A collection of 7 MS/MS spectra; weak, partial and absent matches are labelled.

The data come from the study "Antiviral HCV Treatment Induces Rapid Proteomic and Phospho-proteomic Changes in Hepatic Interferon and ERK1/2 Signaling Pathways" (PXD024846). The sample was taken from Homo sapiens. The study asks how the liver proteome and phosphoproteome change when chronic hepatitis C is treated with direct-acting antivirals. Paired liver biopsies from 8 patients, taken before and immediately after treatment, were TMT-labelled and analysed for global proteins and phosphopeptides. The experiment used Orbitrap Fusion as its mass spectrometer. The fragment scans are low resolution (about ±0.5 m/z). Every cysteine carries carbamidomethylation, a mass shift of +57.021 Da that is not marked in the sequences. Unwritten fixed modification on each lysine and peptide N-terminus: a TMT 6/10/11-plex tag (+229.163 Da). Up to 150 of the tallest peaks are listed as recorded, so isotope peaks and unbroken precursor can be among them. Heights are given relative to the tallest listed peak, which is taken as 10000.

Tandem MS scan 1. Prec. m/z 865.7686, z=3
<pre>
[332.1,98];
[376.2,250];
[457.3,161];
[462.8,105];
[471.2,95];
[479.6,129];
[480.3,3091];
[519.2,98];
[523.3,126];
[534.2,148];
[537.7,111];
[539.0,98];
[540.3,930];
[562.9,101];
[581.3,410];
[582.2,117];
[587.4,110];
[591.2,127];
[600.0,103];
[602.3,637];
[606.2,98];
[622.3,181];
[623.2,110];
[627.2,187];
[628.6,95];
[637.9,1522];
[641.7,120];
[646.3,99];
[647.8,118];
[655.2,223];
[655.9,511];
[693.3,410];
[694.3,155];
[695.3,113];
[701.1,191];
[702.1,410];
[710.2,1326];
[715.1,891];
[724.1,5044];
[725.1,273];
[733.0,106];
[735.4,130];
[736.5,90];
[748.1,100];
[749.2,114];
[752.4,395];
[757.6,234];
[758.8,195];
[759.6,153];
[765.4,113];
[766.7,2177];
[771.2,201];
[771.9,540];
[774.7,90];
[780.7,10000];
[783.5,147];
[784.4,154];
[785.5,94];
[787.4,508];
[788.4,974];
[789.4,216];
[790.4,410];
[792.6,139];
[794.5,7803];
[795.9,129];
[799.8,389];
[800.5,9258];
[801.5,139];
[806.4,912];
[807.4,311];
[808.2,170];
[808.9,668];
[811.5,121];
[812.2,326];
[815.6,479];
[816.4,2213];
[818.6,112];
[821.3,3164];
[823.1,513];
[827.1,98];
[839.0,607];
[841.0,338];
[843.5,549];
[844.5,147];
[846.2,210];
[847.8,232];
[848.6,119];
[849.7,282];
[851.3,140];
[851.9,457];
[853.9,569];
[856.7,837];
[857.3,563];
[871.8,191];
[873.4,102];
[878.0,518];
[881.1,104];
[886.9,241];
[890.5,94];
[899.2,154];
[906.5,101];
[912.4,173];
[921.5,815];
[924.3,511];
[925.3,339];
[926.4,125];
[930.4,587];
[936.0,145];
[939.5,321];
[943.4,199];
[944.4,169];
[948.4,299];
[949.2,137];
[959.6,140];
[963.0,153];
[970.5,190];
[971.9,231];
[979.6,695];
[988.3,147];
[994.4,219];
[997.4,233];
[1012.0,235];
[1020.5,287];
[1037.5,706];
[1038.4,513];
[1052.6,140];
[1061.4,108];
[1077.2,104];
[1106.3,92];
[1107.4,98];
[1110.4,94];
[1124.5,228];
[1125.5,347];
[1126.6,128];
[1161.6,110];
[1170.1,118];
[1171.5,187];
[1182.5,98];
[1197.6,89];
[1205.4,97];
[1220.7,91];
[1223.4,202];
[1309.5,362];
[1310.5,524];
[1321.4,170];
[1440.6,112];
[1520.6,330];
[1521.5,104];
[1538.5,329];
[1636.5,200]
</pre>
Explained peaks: [(376.2, "y1"), (602.3, "y3"), (480.3, "y4++"), (637.9, "y7++"), (808.9, "y10++"), (812.2, "b5"), (979.6, "b6"), (1636.5, "b12"), (843.5, "y11-H3PO4++"), (886.9, "y12-H3PO4++"), (540.3, "b3-H2O"), (794.5, "b5-H2O"), (994.4, "b7-H3PO4"), (948.4, "b13-H3PO4++")]
Proposed sequence: NLTS[Phospho]SS[Phospho]LNDISDKPEK 0.75; NLTS[Phospho]S[Phospho]SLNDISDKPEK 0.15
Neutral mass: 2594.284 Da

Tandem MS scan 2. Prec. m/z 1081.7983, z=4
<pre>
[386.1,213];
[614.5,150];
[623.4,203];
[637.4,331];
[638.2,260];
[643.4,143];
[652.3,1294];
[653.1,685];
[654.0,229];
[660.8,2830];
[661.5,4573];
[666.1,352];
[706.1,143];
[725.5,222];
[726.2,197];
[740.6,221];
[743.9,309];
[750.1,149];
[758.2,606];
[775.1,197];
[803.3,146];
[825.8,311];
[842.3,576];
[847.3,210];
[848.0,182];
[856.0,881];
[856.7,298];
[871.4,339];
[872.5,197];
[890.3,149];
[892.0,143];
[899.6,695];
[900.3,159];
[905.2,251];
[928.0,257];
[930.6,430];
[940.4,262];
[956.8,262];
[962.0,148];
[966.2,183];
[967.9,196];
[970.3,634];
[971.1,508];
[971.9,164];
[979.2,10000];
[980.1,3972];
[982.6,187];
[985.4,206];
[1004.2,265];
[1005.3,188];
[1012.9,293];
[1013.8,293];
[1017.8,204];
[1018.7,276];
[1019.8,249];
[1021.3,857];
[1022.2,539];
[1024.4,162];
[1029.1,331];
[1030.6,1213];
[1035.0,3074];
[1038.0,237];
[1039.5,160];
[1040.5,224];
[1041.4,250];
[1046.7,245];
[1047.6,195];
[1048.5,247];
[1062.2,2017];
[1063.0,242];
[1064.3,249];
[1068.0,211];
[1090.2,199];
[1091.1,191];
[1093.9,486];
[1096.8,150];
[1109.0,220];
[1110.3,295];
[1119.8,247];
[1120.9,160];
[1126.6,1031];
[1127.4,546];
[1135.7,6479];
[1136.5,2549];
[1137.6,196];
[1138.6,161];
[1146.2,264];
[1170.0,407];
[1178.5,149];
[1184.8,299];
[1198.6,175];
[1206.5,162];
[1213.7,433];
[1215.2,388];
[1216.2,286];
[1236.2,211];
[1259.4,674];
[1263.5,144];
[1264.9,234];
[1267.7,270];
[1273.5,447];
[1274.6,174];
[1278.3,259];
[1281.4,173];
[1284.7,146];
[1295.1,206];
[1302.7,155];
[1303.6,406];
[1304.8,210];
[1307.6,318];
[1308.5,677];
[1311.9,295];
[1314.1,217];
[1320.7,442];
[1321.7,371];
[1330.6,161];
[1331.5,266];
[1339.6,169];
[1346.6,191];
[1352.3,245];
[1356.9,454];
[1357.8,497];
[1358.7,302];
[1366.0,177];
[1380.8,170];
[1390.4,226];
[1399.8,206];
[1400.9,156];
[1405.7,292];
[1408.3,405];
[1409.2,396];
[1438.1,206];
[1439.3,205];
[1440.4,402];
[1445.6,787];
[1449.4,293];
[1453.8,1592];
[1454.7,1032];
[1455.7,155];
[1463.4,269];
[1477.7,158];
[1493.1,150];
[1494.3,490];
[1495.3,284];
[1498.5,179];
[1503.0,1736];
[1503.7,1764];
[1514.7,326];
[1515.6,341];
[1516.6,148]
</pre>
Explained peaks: [(661.5, "y6"), (1320.7, "y12"), (660.8, "y12++"), (979.2, "y18++"), (1062.2, "y19++"), (386.1, "b1"), (740.6, "b5"), (1514.7, "b13"), (856.0, "b15++"), (1021.3, "b19++"), (1503.0, "b27++"), (1135.7, "b21-H3PO4++"), (1453.8, "b27-H3PO4++"), (1126.6, "y10 or b9"), (1321.7, "y12 isotope"), (1515.6, "b13 isotope")]
Proposed sequence: RGPLSQNGSFGPSPVSGGECS[Phospho]PPLTVEPPVRPLSATLNR 0.98
Mods: phosphorylation on S21
Neutral mass: 4323.164 Da

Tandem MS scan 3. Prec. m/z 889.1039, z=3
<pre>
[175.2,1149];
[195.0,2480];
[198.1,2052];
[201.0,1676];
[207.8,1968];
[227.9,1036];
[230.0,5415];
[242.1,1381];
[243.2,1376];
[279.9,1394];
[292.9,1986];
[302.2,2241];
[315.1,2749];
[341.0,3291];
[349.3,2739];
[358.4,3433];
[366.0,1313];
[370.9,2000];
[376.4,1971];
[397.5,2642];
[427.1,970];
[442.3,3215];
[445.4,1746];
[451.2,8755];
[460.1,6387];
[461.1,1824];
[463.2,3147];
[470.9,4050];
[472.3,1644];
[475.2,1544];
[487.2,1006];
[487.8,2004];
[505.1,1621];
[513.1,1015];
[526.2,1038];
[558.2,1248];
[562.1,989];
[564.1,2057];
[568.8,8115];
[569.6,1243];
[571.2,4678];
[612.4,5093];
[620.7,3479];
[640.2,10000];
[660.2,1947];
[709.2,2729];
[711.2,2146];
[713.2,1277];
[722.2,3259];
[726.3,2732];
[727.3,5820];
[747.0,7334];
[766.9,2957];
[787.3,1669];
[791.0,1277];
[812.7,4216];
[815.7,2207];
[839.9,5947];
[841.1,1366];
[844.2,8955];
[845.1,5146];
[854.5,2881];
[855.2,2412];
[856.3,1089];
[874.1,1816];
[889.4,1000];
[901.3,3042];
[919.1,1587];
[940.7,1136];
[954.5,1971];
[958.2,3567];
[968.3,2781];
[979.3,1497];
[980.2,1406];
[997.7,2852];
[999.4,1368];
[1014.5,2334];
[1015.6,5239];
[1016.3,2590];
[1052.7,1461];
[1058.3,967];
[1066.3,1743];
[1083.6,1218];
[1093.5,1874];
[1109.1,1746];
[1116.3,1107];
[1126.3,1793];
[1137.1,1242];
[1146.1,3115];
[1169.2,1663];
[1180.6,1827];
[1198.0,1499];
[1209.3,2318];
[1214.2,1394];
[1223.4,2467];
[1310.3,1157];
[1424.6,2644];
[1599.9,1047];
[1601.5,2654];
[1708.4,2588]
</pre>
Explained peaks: [(376.4, "y1"), (999.4, "y7"), (640.2, "b6"), (727.3, "b7"), (968.3, "b9"), (1424.6, "b13"), (713.2, "b13++"), (954.5, "b19++"), (526.2, "y2-NH3"), (660.2, "y4-H3PO4"), (901.3, "y7-H3PO4"), (451.2, "y7-H3PO4++"), (1223.4, "y10-H2O"), (709.2, "b7-H2O")]
Proposed sequence: GGGPAASLQNDLNQGGPGSTNS[Phospho]K 0.75; GGGPAASLQNDLNQGGPGST[Phospho]NSK 0.15; GGGPAASLQNDLNQGGPGS[Phospho]TNSK 0.05
Neutral mass: 2664.290 Da

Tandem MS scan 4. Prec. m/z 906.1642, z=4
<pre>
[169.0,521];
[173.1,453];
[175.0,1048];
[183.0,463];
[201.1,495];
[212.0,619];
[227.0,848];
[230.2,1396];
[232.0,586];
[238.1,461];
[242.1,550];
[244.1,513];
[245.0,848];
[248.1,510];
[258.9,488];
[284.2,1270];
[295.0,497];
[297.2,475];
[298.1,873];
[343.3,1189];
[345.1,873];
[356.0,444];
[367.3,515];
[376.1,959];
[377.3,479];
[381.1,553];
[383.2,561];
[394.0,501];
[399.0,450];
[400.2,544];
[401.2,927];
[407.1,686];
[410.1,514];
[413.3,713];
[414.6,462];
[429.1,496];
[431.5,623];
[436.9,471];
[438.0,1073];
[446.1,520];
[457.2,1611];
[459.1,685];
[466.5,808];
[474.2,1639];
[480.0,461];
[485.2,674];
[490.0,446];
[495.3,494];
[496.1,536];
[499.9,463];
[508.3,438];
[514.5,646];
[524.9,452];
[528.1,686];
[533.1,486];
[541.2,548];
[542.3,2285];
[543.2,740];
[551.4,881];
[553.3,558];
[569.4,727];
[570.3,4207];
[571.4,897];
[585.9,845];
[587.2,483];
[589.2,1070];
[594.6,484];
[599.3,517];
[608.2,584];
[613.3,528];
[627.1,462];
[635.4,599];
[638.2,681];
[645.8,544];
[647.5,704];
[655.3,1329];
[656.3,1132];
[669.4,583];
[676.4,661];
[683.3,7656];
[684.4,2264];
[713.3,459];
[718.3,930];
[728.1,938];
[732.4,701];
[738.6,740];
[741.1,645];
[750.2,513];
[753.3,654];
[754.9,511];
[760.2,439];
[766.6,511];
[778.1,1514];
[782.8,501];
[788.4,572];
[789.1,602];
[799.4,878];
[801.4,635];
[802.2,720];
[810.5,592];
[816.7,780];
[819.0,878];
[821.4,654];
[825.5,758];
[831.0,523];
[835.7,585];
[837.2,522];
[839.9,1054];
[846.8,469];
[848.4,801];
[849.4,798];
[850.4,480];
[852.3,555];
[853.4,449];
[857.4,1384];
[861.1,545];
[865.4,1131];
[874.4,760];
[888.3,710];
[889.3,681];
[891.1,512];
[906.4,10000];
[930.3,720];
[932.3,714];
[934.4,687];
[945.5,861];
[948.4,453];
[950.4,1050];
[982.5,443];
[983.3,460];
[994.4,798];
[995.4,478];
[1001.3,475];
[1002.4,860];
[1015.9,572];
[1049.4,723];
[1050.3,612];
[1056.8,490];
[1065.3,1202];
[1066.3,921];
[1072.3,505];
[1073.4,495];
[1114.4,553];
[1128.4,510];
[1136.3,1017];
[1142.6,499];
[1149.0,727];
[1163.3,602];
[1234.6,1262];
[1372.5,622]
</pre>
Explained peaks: [(175.0, "y1"), (345.1, "y3"), (474.2, "y4"), (589.2, "y5"), (718.3, "y6"), (865.4, "y7"), (994.4, "y8"), (1065.3, "y9"), (1136.3, "y10"), (343.3, "b1"), (400.2, "b2"), (457.2, "b3"), (570.3, "b4"), (683.3, "b5"), (857.4, "b17-H2O++"), (950.4, "b19-H3PO4++"), (542.3, "a4"), (1234.6, "b12 or b23-H2O++"), (571.4, "b4 isotope"), (684.4, "b5 isotope"), (1066.3, "y9 isotope")]
Proposed sequence: LGGLLPPGGEGGPEATVVS[Phospho]DEDEAAEM[Oxidation]EDEAVR 0.75; LGGLLPPGGEGGPEAT[Phospho]VVSDEDEAAEM[Oxidation]EDEAVR 0.25
Neutral mass: 3620.628 Da

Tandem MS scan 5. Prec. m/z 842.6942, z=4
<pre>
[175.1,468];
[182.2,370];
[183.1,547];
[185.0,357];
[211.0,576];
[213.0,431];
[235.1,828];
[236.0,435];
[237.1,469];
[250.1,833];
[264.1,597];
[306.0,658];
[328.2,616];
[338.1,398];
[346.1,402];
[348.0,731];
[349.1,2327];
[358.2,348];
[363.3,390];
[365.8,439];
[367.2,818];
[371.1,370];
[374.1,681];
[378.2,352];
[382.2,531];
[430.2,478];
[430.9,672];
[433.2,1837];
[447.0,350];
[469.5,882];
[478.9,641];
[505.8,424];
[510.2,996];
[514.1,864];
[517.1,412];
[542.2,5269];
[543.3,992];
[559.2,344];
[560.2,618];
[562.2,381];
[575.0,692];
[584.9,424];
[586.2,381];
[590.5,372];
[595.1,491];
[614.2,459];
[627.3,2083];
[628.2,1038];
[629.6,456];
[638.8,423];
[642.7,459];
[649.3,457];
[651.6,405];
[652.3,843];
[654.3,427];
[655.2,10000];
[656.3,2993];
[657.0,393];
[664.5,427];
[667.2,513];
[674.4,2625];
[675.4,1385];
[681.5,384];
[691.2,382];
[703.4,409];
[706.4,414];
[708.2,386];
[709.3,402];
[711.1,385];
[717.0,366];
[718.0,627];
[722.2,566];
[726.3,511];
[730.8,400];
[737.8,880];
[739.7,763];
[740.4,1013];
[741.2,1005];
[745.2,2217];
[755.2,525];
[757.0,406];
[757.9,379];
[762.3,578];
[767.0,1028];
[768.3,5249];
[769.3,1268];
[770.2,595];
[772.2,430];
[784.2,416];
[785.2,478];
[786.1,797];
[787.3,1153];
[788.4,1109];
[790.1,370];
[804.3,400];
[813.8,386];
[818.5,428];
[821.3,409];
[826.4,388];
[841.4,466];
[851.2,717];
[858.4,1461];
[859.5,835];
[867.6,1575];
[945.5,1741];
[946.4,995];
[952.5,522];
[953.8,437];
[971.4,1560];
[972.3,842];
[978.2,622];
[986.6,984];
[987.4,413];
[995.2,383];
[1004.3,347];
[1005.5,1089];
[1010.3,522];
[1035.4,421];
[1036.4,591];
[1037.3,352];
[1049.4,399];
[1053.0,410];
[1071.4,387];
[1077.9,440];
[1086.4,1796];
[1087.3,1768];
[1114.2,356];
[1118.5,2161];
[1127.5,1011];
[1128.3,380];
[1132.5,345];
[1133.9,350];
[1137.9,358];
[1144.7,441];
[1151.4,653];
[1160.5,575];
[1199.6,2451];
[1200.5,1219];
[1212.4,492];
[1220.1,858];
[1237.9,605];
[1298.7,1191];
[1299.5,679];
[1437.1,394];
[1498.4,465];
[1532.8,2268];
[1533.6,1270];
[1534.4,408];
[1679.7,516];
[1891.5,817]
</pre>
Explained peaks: [(349.1, "y3"), (674.4, "y6"), (745.2, "y7"), (858.4, "y8"), (971.4, "y9"), (1086.4, "y10"), (1199.6, "y11"), (1298.7, "y12"), (1532.8, "y14"), (767.0, "y14++"), (945.5, "y17++"), (1118.5, "y20++"), (867.6, "y23+++"), (374.1, "b2"), (542.2, "b4"), (655.2, "b5"), (768.3, "b6"), (433.2, "b7++"), (952.5, "b8"), (559.2, "y5-H2O"), (986.6, "b17-H3PO4++"), (346.1, "a2"), (627.3, "a5"), (740.4, "a6"), (543.3, "b4 isotope"), (656.3, "b5 isotope"), (675.4, "y6 isotope"), (769.3, "b6 isotope"), (859.5, "y8 isotope"), (972.3, "y9 isotope"), (1200.5, "y11 isotope"), (1299.5, "y12 isotope"), (1533.6, "y14 isotope")]
Proposed sequence: GSPALLPST[Phospho]PTM[Oxidation]PLFPHVLDLLAPLDSSR 0.85; GSPALLPSTPT[Phospho]M[Oxidation]PLFPHVLDLLAPLDSSR 0.05; GSPALLPS[Phospho]TPTM[Oxidation]PLFPHVLDLLAPLDSSR 0.05
Mods: phosphorylation on T9 and oxidation on M12
Neutral mass: 3366.748 Da

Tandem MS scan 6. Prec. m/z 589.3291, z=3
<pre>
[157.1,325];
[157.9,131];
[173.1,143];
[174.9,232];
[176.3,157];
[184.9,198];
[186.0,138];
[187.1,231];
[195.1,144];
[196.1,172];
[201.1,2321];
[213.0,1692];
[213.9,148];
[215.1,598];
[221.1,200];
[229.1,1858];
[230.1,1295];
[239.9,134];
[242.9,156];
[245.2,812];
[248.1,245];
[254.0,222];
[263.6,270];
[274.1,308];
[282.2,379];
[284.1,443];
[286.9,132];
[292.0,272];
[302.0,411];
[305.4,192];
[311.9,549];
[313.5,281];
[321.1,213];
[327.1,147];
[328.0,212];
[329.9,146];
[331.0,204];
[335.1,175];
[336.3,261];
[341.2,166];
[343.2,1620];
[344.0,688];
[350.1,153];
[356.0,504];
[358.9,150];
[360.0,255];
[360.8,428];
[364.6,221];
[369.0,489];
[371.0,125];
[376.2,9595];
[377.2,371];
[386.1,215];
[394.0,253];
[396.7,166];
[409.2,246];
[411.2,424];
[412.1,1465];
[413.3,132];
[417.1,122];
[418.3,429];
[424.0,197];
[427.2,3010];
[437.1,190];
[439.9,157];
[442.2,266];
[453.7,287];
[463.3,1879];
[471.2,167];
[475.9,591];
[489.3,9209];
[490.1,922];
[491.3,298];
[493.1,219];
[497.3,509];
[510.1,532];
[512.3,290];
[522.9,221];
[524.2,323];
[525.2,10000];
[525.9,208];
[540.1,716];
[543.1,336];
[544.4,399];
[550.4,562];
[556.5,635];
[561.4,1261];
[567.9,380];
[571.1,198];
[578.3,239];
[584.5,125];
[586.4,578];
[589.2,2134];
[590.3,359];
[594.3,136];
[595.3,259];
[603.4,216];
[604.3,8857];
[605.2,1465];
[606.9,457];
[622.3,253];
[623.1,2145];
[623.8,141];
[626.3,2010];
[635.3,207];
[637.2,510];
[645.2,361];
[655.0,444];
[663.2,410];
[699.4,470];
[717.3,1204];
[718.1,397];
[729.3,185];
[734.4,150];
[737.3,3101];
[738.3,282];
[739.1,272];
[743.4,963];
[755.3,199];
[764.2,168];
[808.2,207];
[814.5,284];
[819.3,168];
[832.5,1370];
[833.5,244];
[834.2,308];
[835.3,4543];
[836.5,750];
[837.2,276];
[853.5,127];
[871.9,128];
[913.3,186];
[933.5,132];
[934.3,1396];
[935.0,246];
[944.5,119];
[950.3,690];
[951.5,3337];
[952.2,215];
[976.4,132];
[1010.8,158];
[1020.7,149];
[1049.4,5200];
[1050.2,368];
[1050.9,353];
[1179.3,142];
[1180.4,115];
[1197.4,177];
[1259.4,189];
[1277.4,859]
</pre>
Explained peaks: [(376.2, "y1"), (489.3, "y2"), (245.2, "y2++"), (604.3, "y3"), (717.3, "y4"), (832.5, "y5"), (343.2, "b1"), (510.1, "b2"), (623.1, "b3"), (835.3, "b5"), (934.3, "b6"), (1049.4, "b7"), (1277.4, "b9"), (412.1, "b2-H3PO4"), (622.3, "b4-H3PO4"), (737.3, "b5-H3PO4"), (951.5, "b7-H3PO4"), (595.3, "a3"), (525.2, "b7++ or b3-H3PO4"), (377.2, "y1 isotope"), (413.3, "b2-H3PO4 isotope"), (490.1, "y2 isotope"), (738.3, "b5-H3PO4 isotope"), (833.5, "y5 isotope")]
Proposed sequence: IS[Phospho]IPDVDLDLK 0.99
Mods: phosphorylation on S2
Neutral mass: 1764.965 Da

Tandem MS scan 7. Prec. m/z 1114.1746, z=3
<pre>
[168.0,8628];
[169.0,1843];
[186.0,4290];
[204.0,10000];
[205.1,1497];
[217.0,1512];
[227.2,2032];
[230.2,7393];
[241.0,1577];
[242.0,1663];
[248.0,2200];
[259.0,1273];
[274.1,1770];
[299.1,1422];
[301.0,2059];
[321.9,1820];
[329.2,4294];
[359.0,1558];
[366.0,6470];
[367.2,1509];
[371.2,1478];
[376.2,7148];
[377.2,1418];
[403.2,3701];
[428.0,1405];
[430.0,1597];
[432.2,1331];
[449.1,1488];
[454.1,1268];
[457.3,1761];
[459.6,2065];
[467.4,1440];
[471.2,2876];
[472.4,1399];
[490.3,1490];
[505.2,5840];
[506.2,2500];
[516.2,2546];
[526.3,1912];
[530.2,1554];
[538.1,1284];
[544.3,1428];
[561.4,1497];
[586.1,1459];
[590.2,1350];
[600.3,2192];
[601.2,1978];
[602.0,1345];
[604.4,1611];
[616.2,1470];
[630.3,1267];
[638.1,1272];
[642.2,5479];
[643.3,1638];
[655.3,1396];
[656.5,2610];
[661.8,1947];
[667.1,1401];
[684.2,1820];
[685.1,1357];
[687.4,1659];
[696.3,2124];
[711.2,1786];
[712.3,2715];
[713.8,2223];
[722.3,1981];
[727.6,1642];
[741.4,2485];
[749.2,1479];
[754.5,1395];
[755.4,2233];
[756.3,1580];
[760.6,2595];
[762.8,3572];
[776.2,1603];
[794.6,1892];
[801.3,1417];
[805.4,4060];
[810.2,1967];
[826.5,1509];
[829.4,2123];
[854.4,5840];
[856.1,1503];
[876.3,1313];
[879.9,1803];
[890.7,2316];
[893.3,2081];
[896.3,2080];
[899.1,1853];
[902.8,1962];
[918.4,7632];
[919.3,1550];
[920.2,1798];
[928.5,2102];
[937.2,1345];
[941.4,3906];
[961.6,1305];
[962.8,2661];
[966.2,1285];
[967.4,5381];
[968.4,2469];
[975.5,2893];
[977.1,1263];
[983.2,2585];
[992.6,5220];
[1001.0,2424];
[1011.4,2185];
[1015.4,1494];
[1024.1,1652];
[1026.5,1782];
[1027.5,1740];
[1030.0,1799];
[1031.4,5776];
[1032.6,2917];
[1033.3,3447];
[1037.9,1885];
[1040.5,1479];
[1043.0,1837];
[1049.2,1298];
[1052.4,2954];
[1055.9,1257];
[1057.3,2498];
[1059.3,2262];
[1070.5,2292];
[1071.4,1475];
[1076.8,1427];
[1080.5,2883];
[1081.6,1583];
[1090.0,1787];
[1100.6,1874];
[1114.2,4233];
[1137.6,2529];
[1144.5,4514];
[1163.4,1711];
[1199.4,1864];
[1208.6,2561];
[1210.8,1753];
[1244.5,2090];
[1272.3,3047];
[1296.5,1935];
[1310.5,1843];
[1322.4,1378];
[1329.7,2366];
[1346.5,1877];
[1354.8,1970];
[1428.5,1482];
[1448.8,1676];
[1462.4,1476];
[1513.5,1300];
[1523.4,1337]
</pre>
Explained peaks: [(376.2, "y1"), (505.2, "y2"), (642.2, "y3"), (755.4, "y4"), (941.4, "y6"), (1070.5, "y7"), (329.2, "b1"), (544.3, "b3"), (805.4, "b6"), (403.2, "b6++"), (918.4, "b7"), (1031.4, "b8"), (1144.5, "b9"), (1329.7, "b11"), (1310.5, "y9-H2O"), (377.2, "y1 isotope"), (506.2, "y2 isotope"), (643.3, "y3 isotope"), (919.3, "b7 isotope")]
Proposed sequence: VQSGM[Oxidation]GLILQGYES[Phospho]GS[Phospho]EEEGEIHEK 0.95
Mods: oxidation on M5, phosphorylation on S14 and phosphorylation on S16
Neutral mass: 3339.502 Da